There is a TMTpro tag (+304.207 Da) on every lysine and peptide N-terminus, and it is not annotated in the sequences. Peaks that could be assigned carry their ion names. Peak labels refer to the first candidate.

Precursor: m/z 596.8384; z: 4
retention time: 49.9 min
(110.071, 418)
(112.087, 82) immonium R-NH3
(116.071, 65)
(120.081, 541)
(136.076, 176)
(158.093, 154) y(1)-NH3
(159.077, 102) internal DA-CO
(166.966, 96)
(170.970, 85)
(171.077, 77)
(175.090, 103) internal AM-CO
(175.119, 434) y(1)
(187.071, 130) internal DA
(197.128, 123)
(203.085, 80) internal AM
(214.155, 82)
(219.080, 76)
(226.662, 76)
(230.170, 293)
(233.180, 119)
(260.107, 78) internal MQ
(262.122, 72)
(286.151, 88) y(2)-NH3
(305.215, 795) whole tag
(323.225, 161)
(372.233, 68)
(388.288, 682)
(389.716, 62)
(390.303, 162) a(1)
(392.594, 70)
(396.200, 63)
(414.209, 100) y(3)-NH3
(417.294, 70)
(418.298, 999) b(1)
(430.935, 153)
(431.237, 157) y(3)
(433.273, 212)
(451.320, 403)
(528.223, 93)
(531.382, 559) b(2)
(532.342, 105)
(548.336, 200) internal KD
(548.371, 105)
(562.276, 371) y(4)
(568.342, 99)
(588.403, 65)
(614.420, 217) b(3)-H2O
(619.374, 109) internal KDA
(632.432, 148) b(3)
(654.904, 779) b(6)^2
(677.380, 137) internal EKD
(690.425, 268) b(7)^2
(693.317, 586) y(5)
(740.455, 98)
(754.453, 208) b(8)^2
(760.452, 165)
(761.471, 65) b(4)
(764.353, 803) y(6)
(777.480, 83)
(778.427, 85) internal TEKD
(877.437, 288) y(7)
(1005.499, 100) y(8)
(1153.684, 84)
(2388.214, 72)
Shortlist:
1. LLTEKDAQIAMMQQR: 99%
Mods: only the fixed ones
Formula: C90[13C]14H180N24[15N]4O30S2
Explained intensity: 62%
Bond coverage: 12 of 14
Protein: Nuclear mitotic apparatus protein 1 (NUMA1, Q14980)
Location: 243-257
Species: Homo sapiens
Observed mass: 2383.324 Da
Residues the ladder does not order: K5-D6

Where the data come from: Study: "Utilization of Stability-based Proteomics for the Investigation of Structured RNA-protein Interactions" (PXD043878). Taxon: Homo sapiens. Sample details: strain: LNCaP; material: nuclear lysate. Digestion was done with trypsin. MS instrument: Orbitrap Exploris 480 | fragmentation: HCD.